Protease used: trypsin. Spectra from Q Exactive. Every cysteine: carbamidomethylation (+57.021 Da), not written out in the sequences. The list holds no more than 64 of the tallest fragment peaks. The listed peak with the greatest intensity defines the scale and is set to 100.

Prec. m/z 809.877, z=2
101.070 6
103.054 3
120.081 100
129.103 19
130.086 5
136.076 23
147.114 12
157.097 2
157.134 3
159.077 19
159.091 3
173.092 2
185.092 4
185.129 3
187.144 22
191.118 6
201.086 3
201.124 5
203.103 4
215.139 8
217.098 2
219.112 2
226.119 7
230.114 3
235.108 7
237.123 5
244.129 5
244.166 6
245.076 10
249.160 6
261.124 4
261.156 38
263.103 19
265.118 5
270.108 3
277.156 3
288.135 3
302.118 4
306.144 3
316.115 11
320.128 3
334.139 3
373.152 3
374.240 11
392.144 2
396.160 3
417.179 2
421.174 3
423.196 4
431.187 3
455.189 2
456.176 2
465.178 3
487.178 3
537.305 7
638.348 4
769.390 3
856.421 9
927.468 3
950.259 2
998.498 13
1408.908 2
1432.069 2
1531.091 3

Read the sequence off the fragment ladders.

A neutral mass of 1617.739 Da follows from the precursor at m/z 809.877 with charge 2+.

The y ladder begins at 19.018 (water plus a proton) and is read from the C-terminus:
y1 147.114: +128.096 = K
y2 261.156: +114.042 = N
y3 374.240: +113.084 = L/I
y4 537.305: +163.065 = Y
y5 638.348: +101.043 = T
y6 769.390: +131.042 = M
y7 856.421: +87.031 = S
y8 927.468: +71.047 = A
y9 998.498: +71.030 = A
Going from the last y ion to the whole peptide (MH+): 620.25 = residues left unassigned

Reading the b ions from the N-terminus, with a proton (1.007) as the start:
b2 159.077: +158.070 = a gap that could be A + S, or G + T
b3 306.144: +147.067 = F
b4 421.174: +115.030 = D

From b 421.174, y 998.498 and the neutral mass: 200.08 = a gap that could be A + E

That gives [158.070]FD[200.08]AASMTYLNK; these steps do not settle the rest. L stands for leucine or isoleucine, which have the same mass.

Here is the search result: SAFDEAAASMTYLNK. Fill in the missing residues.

- SA: calculated 158.069, observed 158.070
- EA: calculated 200.080, observed 200.08
Its calculated mass is 1617.734 Da, and the precursor gives 1617.739.

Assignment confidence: 99%
Peak annotations: y1 at 147.114; y2 at 261.156; y3 at 374.240; y4 at 537.305; y5 at 638.348; y6 at 769.390; y7 at 856.421; y8 at 927.468; y9 at 998.498; b2 at 159.077; b3 at 306.144; b4 at 421.174; y1-H2O at 129.103; y1-NH3 at 130.086; y2-NH3 at 244.129; b3-H2O at 288.135; EA-CO internal at 173.092; AF-CO internal at 191.118; EA internal at 201.086; AF internal at 219.112; AAS internal at 230.114; FD-CO internal at 235.108; TY-CO internal at 237.123; DE internal at 245.076; YL-CO internal at 249.160; FD internal at 263.103; TY internal at 265.118; YL internal at 277.156; SMT-H2O internal at 302.118; DEA internal at 316.115; SMT internal at 320.128; AFD internal at 334.139; FDE internal at 392.144; MTY internal at 396.160; immonium F at 120.081; immonium Y at 136.076